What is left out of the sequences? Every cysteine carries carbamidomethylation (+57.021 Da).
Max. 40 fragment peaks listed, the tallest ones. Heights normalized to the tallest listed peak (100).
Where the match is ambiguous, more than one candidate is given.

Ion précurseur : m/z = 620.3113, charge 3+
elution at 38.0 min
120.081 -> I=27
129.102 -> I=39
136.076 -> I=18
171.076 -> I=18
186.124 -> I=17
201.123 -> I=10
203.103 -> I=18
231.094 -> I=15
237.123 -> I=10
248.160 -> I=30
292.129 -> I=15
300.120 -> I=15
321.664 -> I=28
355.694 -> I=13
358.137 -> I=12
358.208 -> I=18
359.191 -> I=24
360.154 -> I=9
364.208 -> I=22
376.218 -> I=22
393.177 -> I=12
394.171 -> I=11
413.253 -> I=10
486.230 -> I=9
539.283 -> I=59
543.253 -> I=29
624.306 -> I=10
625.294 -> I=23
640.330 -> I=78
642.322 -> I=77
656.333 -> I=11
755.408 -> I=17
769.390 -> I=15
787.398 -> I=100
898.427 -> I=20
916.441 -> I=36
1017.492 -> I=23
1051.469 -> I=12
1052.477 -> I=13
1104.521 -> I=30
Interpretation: (carb)-LKQNDISTEFTYQTK
Conf.: confident, 99%
Chemical formula: C81H127N21O29
Calculated mass: 1857.9109 Da
Order not shown by the fragments: L1-Q3, N4-D5, T14-K15
Fragment matches: 248.160 -> y2; 376.218 -> y3; 539.283 -> y4; 640.330 -> y5; 787.398 -> y6; 916.441 -> y7; 1017.492 -> y8; 1104.521 -> y9; 413.253 -> b3; 642.322 -> b5; 321.664 -> b5 2+; 755.408 -> b6; 358.208 -> y3-H2O; 359.191 -> y3-NH3; 769.390 -> y6-H2O; 898.427 -> y7-H2O; 624.306 -> b5-H2O; 625.294 -> b5-NH3; 129.102 -> a1; 201.123 -> internal IS; 292.129 -> internal YQ; 358.137 -> internal QND; 393.177 -> internal TYQ; 486.230 -> internal KQND; 120.081 -> immonium F; 136.076 -> immonium Y

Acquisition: The sample analysed here came from Homo sapiens. Acquired with HCD fragmentation.